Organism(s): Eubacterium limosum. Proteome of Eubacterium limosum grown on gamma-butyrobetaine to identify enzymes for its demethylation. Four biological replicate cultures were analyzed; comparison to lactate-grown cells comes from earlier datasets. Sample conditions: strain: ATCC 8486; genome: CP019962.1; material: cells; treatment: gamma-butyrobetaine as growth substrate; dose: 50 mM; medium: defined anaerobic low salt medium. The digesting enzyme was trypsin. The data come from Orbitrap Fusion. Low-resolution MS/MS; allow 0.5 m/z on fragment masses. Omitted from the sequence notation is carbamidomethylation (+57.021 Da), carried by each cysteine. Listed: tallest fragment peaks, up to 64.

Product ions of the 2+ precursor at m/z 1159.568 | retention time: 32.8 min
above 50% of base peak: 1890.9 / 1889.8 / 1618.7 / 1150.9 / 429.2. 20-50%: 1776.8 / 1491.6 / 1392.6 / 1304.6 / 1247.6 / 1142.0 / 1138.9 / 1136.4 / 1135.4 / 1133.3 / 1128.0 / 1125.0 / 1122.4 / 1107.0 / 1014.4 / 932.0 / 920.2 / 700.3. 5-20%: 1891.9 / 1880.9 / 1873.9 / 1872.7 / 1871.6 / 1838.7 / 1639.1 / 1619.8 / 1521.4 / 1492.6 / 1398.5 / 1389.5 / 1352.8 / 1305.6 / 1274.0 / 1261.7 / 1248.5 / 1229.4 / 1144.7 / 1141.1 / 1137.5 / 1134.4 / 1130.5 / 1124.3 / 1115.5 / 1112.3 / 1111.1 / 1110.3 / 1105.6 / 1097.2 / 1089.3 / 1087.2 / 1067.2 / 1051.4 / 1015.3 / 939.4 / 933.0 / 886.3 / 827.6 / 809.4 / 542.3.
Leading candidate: HSNVFDWQGSAYVGEVIPNAK (prob. 99%)
Elemental formula: C105H152N28O32
Calculated mass: 2317.1127 Da
Intensity explained: 48%
Backbone bonds with an ion: 10 of 20
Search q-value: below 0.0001
Protein match: Alpha/beta hydrolase (B2M23_19705, A0AAC9QY62)
Protein positions: 220-240
Protein's organism: Eubacterium limosum
Ion assignments:
m/z 429.2: y4
m/z 542.3: y5
m/z 1247.6: y12
m/z 1304.6: y13
m/z 1618.7: y15
m/z 1880.9: y17
m/z 700.3: b6
m/z 886.3: b7
m/z 1014.4: b8
m/z 1229.4: b11
m/z 1392.6: b12
m/z 1491.6: b13
m/z 1776.8: b16
m/z 1889.8: b17
m/z 809.4: y8-H2O
m/z 1150.9: parent-H2O²⁺
m/z 1015.3: b8 iso1
m/z 1248.5: y12 iso1
m/z 1305.6: y13 iso1
m/z 1492.6: b13 iso1
m/z 1619.8: y15 iso1
m/z 1890.9: b17 iso1